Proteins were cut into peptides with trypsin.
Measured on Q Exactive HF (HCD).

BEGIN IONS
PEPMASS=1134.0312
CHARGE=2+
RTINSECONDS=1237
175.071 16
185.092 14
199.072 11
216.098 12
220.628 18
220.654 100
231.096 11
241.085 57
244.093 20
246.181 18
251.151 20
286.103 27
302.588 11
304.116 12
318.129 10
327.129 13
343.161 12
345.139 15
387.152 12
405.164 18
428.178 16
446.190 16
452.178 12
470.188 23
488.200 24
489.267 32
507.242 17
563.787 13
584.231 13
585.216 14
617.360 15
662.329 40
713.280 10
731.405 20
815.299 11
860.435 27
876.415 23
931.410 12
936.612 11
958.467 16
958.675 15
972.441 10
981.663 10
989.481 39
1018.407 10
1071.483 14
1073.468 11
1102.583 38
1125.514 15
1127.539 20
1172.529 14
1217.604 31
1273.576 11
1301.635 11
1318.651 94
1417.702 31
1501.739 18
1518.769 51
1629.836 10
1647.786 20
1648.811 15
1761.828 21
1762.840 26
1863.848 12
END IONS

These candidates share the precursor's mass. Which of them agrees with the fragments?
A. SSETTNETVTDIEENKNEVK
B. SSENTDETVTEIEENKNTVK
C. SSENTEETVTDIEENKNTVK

Best fit: A
b and y ions matched to peaks: 16 for A, 3 for B and 3 for C.

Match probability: 0.99
Peak identities: {"175.071": "b2", "216.098": "int(TN)", "231.096": "int(ET)", "244.093": "int(NE)", "246.181": "y2", "286.103": "b3-18", "304.116": "b3", "318.129": "int(SET)", "327.129": "int(TNE-18)", "343.161": "int(NEV)", "345.139": "int(TNE)", "387.152": "b4-18", "405.164": "b4", "446.190": "int(ETTN)", "488.200": "b5-18", "489.267": "y4", "617.360": "y5", "731.405": "y6", "860.435": "y7", "931.410": "b9-18", "989.481": "y8", "1102.583": "y9", "1125.514": "parent-17^2", "1217.604": "y10", "1301.635": "y11-17", "1318.651": "y11", "1417.702": "y12", "1501.739": "y13-17", "1518.769": "y13", "1647.786": "y14", "1761.828": "y15", "1762.840": "y15 13C"}